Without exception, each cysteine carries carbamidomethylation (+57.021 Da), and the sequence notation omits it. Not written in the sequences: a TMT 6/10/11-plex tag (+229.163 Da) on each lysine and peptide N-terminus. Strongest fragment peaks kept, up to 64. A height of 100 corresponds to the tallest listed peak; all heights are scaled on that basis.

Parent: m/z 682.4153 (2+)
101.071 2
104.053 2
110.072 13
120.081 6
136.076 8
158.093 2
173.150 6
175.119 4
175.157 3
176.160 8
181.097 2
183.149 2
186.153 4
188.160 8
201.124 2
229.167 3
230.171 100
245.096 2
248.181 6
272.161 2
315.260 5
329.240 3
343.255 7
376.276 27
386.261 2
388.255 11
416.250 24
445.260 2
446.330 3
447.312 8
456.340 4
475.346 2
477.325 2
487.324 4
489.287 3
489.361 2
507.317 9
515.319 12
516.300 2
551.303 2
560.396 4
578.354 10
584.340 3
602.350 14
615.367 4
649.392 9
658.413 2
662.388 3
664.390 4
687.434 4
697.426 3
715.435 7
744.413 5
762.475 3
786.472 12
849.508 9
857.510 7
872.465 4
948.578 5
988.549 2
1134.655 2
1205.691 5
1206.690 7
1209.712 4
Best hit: WVSLAAMK, 0.99
Calculated monoisotopic mass: 1362.8099 Da; Bond coverage: 7 of 7; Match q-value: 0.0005; From protein: Ubiquitin thioesterase otulin (Otulin, Q3UCV8); Taxon: Mus musculus; Measured neutral mass: 1362.816 Da; Stretches of unproven order: none
Explained peaks: imm. M = 104.053; cleaved tag = 230.171; int(SLA) = 272.161; y(1) = 376.276; a(1) = 388.255; b(1) = 416.250; a(2) = 487.324; y(2) = 507.317; b(2) = 515.319; y(3) = 578.354; b(3)-H2O = 584.340; b(3) = 602.350; y(4) = 649.392; b(4)-H2O = 697.426; b(4) = 715.435; y(5) = 762.475; b(5) = 786.472; y(6) = 849.508; b(6) = 857.510; y(7) = 948.578; b(7) = 988.549

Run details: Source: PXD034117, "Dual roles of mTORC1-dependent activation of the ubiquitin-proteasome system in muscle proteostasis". This sample is of Mus musculus origin. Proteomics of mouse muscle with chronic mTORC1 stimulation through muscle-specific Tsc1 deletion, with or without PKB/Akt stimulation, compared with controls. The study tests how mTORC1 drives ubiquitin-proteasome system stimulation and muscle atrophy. Conditions of this sample: material: skeletal muscle. The digestion used trypsin. The mass spectrometer used for acquisition was Q Exactive HF.